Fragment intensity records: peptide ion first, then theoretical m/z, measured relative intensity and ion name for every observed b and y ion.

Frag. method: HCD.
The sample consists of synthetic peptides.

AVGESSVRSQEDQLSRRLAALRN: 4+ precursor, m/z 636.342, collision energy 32
133.0608: 59 [y(1)], 171.1128: 191 [b(2)], 228.1343: 51 [b(3)], 357.1768: 14 [b(4)], 433.2652: 277 [y(11)+++]
471.6075: 55 [y(12)+++], 586.3186: 18 [y(15)+++], 629.3207: 24 [b(17)+++], 649.3942: 55 [y(11)++], 657.4042: 17 [y(6)]
671.3751: 28 [y(17)+++], 700.3858: 71 [y(18)+++], 706.9077: 20 [y(12)++], 714.3734: 18 [b(20)+++], 729.3965: 138 [y(19)+++]
772.4106: 56 [y(20)+++], 786.4105: 307 [b(8)], 791.4178: 999 [y(21)+++], 824.4406: 63 [y(22)+++], 878.9742: 17 [y(15)++]
1245.5706: 41 [b(12)]

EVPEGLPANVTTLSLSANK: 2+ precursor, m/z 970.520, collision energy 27
147.1128: 5 [y(1)], 229.1183: 21 [b(2)], 261.1557: 16 [y(2)], 326.1711: 5 [b(3)], 332.1928: 10 [y(3)]
419.2249: 31 [y(4)], 455.2137: 3 [b(4)], 512.2351: 30 [b(5)], 532.3090: 14 [y(5)], 619.3409: 54 [y(6)]
625.3192: 143 [b(6)], 658.3644: 95 [y(13)++], 714.9065: 15 [y(14)++], 722.3719: 3 [b(7)], 732.4250: 15 [y(7)]
743.4172: 9 [y(15)++], 793.4091: 5 [b(8)], 807.9385: 4 [y(16)++], 833.4727: 21 [y(8)], 856.4649: 999 [y(17)++]
905.9991: 10 [y(18)++], 934.5204: 74 [y(9)], 1006.5204: 4 [b(10)], 1033.5887: 31 [y(10)], 1107.5681: 2 [b(11)]
1147.6317: 42 [y(11)], 1218.6688: 26 [y(12)], 1315.7216: 739 [y(13)], 1321.6998: 3 [b(13)], 1428.8057: 19 [y(14)]
1485.8271: 48 [y(15)], 1614.8698: 11 [y(16)], 1711.9225: 35 [y(17)]

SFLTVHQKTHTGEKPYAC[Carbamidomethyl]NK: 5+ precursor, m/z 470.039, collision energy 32
147.1128: 811 [y(1)], 235.1077: 438 [b(2)], 261.1557: 229 [y(2)], 376.6734: 442 [y(6)++], 421.1864: 169 [y(3)]
435.5399: 103 [y(11)+++], 440.7209: 128 [y(7)++], 492.2235: 401 [y(4)], 533.7529: 104 [y(9)++], 584.2768: 321 [y(10)++]
600.2933: 999 [y(15)+++], 633.3161: 325 [y(16)+++], 655.2868: 371 [y(5)], 666.9987: 390 [y(17)+++], 669.3517: 173 [b(12)++]
752.3396: 804 [y(6)], 767.3776: 248 [y(13)++]

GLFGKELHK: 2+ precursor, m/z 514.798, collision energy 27
147.1128: 290 [y(1)], 171.1128: 172 [b(2)], 284.1717: 98 [y(2)], 318.1812: 72 [b(3)], 356.2110: 49 [y(6)++]
375.2027: 29 [b(4)], 397.2558: 75 [y(3)], 429.7452: 999 [y(7)++], 441.7452: 158 [b(8)++], 486.2873: 66 [y(8)++]
503.2976: 28 [b(5)], 526.2984: 115 [y(4)], 632.3402: 80 [b(6)], 654.3933: 72 [y(5)], 711.4148: 502 [y(6)]
745.4243: 149 [b(7)], 858.4832: 440 [y(7)], 882.4832: 356 [b(8)]